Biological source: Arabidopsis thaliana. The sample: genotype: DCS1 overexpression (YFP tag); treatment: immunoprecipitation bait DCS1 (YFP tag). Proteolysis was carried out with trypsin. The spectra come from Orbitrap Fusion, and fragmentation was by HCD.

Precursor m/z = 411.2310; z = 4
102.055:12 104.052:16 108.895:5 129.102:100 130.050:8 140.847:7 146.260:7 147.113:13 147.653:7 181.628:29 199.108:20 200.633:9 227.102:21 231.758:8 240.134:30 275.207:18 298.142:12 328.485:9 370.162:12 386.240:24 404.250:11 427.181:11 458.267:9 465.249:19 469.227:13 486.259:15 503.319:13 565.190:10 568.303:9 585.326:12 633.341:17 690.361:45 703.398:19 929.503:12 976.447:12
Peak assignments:
147.113  y1
275.207  y2
404.250  y3
503.319  y4
703.398  y6
929.503  y8
465.249  y8^2+
486.259  b4
585.326  b5
129.102  y1-H2O
386.240  y3-H2O
240.134  b2-H2O
370.162  b3-NH3
469.227  b4-NH3
568.303  b5-NH3
298.142  int. PEA
427.181  int. PEAE
102.055  imm. E
Plausible peptides:
  KEEVVKPEAEVEKK - 99%
Elemental formula: C72H124N18O25
Precursor error: -2.2 ppm
Intensity explained: 60%
Bonds covered: 8 of 13
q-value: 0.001
Precursor neutral mass: 1640.895 Da